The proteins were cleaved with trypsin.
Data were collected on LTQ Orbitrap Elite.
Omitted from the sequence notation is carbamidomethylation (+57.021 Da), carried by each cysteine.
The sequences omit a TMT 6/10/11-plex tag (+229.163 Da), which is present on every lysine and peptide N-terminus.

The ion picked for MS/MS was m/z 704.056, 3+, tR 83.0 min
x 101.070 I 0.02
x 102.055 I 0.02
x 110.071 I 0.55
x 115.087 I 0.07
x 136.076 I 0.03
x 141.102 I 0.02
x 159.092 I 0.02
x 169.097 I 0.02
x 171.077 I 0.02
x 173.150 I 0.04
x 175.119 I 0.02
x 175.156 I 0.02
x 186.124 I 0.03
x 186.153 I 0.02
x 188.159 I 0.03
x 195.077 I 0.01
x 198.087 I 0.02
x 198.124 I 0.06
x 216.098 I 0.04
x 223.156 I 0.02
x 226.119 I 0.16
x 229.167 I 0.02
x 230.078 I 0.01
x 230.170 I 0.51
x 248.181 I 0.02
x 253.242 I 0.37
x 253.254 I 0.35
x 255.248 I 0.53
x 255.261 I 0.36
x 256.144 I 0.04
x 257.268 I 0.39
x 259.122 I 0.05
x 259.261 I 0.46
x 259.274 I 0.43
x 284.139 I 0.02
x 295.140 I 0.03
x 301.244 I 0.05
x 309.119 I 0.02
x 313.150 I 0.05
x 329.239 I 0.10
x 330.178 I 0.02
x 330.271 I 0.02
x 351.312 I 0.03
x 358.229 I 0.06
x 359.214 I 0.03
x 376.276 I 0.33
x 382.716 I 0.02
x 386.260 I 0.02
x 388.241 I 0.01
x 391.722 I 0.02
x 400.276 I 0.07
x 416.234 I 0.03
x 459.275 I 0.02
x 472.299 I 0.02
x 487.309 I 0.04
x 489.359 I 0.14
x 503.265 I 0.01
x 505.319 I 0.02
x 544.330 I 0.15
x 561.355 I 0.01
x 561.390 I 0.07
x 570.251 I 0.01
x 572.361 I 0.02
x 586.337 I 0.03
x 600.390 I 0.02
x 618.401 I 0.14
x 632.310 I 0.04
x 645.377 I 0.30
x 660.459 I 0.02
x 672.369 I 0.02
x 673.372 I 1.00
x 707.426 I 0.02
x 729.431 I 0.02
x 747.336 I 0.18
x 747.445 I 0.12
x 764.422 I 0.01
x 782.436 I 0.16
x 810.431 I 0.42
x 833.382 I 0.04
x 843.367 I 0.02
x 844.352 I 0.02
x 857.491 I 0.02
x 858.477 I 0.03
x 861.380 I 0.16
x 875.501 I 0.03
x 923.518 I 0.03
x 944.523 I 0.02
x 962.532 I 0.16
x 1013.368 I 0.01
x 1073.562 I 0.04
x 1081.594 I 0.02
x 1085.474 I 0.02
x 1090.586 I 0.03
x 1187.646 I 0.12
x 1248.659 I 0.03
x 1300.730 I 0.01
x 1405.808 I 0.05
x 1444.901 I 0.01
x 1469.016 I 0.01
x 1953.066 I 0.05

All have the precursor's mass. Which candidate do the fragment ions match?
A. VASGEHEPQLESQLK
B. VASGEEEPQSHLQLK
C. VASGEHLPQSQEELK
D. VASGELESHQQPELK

C (VASGEHLPQSQEELK). The number of matched b and y ions is 10 for A, 7 for B, 16 for C and 9 for D.

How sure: almost certain
Peaks accounted for: 376.276 [y_1+], 489.359 [y_2+], 618.401 [y_3+], 747.445 [y_4+], 875.501 [y_5+], 962.532 [y_6+], 1090.586 [y_7+], 1187.646 [y_8+], 1300.730 [y_9+], 329.239 [b_1+], 400.276 [b_2+], 487.309 [b_3+], 544.330 [b_4+], 673.372 [b_5+], 810.431 [b_6+], 923.518 [b_7+], 600.390 [y_3-H2O+], 729.431 [y_4-H2O+], 857.491 [y_5-H2O+], 858.477 [y_5-NH3+], 944.523 [y_6-H2O+], 1073.562 [y_7-NH3+], 301.244 [a_1+], 645.377 [a_5+], 782.436 [a_6+], 198.087 [internal ASG-H2O], 216.098 [internal ASG], 295.140 [internal PQS-H2O], 313.150 [internal PQS], 570.251 [internal PQSQE], 101.070 [imm Q], 102.055 [imm E], 110.071 [imm H], 230.170 [cleaved tag]